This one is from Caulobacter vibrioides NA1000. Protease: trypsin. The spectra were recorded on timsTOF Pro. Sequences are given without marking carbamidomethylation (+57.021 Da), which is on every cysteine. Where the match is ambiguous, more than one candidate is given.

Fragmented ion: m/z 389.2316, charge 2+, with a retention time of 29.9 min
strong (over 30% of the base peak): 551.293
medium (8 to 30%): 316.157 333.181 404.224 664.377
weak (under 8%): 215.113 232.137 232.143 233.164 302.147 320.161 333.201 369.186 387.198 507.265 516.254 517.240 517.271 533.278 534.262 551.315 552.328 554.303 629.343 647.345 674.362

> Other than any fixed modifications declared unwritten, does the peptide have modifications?
No reportable modification.

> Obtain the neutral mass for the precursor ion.
A neutral mass of 776.449 Da follows from (m/z − 1.00728) × 2.

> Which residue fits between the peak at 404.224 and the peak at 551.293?
Taking the difference yields 147.069, in agreement with phenylalanine (F), residue mass 147.068.

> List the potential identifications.
LLFATGR, probability 0.99

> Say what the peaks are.
232.143 → y2
404.224 → y4
551.293 → y5
664.377 → y6
215.113 → y2-NH3
316.157 → y3-NH3
387.198 → y4-NH3
533.278 → y5-H2O
534.262 → y5-NH3
647.345 → y6-NH3
320.161 → internal FAT